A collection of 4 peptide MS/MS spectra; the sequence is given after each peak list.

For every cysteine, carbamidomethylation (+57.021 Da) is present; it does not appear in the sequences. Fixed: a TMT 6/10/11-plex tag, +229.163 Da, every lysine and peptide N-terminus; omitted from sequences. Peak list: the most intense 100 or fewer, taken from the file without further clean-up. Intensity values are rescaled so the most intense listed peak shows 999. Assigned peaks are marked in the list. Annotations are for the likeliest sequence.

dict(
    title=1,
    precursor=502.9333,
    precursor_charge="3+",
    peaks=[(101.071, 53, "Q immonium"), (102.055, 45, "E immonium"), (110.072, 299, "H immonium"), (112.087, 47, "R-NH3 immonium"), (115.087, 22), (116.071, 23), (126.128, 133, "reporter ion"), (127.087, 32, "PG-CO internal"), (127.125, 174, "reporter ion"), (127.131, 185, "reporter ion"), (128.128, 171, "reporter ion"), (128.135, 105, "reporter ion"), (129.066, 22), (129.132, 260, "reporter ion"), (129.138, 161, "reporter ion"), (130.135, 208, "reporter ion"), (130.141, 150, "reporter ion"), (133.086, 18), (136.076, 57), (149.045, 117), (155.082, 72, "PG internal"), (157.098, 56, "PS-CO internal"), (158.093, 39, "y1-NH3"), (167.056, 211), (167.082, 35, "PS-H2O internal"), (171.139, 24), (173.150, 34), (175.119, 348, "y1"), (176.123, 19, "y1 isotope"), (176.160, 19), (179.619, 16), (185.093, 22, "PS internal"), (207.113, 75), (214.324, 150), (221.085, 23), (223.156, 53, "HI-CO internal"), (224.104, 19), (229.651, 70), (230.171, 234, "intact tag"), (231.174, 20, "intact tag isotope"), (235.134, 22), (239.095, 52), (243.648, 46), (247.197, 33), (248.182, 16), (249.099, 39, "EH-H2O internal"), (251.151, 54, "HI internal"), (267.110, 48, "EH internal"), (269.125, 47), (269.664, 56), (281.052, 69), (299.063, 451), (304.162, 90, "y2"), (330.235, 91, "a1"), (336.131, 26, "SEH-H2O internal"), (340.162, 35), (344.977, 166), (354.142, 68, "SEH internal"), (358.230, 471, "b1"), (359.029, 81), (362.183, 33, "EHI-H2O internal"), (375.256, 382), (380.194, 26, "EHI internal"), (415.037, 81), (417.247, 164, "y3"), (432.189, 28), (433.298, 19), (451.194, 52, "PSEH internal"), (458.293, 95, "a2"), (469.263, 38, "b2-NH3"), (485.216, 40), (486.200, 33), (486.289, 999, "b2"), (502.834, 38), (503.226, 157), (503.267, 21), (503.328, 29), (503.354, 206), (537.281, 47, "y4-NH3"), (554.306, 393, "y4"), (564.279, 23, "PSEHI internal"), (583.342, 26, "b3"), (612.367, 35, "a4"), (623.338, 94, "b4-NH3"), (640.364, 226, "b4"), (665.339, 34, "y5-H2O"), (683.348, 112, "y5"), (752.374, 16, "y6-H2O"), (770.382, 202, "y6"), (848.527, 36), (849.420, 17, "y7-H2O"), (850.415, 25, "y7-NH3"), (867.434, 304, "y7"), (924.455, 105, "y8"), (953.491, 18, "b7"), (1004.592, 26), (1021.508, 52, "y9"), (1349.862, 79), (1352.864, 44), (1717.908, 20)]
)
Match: QQPGPSEHIER, firm, 99%
Monoisotopic mass: 1505.7789 Da; From protein: Vasodilator-stimulated phosphoprotein (VASP, P50552); Organism: Homo sapiens; Precursor neutral mass: 1505.778 Da

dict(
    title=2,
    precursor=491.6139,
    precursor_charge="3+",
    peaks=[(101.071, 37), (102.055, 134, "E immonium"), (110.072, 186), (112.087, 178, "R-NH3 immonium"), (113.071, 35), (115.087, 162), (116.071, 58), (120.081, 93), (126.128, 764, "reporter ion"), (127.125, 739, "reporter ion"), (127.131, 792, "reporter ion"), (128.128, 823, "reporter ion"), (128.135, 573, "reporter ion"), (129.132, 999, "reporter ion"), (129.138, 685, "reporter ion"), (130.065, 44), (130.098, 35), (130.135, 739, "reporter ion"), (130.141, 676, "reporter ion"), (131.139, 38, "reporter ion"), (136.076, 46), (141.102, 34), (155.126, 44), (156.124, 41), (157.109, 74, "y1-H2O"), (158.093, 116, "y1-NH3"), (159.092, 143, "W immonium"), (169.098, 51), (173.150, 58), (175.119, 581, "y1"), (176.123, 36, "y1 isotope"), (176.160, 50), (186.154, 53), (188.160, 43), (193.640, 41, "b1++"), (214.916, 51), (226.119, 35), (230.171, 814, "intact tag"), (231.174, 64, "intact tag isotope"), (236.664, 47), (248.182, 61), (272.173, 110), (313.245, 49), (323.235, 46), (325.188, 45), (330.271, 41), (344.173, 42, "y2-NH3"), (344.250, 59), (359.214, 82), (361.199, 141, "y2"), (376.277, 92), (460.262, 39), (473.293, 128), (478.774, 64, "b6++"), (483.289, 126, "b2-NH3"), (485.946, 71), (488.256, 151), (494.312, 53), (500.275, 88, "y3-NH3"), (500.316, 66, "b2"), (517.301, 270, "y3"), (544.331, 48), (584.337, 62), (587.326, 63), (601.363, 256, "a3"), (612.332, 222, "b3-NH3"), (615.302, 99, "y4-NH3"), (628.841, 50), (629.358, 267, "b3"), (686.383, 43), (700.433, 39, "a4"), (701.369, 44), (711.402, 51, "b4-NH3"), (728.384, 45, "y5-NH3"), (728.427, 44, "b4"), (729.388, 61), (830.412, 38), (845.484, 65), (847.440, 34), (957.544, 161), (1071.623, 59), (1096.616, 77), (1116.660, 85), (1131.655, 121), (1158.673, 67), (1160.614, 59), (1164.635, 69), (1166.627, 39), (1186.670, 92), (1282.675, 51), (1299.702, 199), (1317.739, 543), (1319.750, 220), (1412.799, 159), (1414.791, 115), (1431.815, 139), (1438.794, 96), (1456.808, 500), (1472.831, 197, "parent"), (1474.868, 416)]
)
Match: RNEVLDRWR, firm, 99%
Monoisotopic mass: 1471.8211 Da; From protein: Spectrin alpha chain, non-erythrocytic 1 (SPTAN1, Q13813); Organism: Homo sapiens; Precursor neutral mass: 1471.820 Da

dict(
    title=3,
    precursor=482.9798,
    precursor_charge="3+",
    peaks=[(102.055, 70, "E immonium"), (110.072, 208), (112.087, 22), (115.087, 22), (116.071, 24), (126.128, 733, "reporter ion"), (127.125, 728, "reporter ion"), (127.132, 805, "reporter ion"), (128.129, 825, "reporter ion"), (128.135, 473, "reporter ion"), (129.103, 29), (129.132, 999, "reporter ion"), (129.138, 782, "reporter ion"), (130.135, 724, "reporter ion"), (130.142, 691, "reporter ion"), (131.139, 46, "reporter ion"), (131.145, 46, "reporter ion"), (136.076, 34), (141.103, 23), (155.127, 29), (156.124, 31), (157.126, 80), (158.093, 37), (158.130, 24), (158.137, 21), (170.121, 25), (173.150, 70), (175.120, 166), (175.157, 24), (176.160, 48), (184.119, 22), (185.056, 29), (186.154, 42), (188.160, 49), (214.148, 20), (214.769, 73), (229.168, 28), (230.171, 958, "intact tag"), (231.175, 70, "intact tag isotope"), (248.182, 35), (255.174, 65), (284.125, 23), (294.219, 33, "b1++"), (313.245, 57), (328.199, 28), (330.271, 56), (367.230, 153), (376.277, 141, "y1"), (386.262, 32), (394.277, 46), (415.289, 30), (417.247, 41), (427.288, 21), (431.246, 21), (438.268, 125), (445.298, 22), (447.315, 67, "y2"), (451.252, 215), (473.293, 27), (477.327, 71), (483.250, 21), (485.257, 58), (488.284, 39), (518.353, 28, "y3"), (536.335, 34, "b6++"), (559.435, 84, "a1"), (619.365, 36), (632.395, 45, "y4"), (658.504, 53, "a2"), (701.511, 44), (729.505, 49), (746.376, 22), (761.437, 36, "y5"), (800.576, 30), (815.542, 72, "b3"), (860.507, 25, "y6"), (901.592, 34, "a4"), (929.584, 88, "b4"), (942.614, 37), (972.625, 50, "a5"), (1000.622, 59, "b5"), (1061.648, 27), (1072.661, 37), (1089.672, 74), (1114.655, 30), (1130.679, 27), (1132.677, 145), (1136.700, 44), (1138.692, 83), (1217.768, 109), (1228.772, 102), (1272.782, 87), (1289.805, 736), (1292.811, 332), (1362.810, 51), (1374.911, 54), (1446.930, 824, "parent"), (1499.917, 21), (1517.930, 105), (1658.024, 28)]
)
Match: KVENAAK, good, 90%
Monoisotopic mass: 1445.9174 Da; From protein: Spliceosome-associated protein CWC27 homolog (CWC27, Q6UX04); Organism: Homo sapiens; Precursor neutral mass: 1445.918 Da

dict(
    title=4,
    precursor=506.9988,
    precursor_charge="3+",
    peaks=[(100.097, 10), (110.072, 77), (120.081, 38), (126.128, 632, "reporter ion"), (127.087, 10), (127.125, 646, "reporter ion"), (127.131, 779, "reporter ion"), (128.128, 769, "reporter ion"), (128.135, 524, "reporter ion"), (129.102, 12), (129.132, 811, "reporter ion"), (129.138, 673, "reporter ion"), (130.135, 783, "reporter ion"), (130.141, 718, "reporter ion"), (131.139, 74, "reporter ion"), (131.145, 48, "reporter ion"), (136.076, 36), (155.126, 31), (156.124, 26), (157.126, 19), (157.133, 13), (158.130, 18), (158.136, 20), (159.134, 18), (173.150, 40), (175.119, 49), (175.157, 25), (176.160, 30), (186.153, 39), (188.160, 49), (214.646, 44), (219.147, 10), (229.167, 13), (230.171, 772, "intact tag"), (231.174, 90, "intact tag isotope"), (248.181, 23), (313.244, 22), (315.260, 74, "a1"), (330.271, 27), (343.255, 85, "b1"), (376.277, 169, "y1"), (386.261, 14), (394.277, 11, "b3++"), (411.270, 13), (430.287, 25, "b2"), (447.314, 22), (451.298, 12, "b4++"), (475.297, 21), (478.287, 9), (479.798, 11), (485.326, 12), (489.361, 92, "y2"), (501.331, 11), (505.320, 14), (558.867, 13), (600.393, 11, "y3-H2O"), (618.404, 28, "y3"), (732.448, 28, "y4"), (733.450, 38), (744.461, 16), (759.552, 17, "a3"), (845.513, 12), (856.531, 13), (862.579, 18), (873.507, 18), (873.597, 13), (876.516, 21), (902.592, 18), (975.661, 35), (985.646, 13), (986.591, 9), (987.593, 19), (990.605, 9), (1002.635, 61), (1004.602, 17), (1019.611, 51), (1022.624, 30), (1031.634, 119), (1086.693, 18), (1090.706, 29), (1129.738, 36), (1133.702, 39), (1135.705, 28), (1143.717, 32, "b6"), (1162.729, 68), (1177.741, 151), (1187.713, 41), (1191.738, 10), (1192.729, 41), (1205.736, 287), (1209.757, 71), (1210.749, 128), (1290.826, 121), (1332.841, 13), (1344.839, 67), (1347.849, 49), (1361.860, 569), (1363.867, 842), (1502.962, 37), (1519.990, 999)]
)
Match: LSKNELK, good, 85%
Monoisotopic mass: 1517.9750 Da; From protein: Lysine--tRNA ligase (KARS1, Q15046); Organism: Homo sapiens; Precursor neutral mass: 1517.975 Da

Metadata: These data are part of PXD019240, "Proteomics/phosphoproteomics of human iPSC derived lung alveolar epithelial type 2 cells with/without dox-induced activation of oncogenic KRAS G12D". Sample organism: Homo sapiens. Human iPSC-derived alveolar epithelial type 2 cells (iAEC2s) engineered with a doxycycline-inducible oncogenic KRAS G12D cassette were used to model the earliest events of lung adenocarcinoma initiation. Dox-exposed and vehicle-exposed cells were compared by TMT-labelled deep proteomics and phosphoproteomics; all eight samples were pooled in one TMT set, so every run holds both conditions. The peptides result from digestion with trypsin. Analysis was carried out on Q Exactive HF-X. Processing: isotope clusters collapsed and converted to charge 1; other peaks left as measured.